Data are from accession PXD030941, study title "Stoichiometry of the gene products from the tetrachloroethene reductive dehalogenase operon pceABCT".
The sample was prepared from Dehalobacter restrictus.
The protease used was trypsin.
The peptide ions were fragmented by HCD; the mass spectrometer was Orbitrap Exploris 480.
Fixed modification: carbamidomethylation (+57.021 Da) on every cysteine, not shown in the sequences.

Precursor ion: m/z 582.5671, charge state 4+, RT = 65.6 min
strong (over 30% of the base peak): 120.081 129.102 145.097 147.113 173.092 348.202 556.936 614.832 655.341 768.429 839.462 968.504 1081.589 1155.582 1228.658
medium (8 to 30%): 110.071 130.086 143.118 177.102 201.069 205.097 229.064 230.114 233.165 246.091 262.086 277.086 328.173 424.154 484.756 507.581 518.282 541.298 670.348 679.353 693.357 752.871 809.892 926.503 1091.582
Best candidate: TAGFVAGLLDVKPILHM[Oxidation]NTEGK, 60% / something else, 40%
Precursor neutral mass: 2326.239 Da
What each peak is: {"110.071": "imm(H)", "120.081": "imm(F)", "129.102": "y1-H2O+", "130.086": "y1-NH3+", "145.097": "a2+", "147.113": "y1+", "173.092": "b2+", "230.114": "b3+", "926.503": "y17++", "1091.582": "y10-CH4SO+", "1155.582": "y10+"}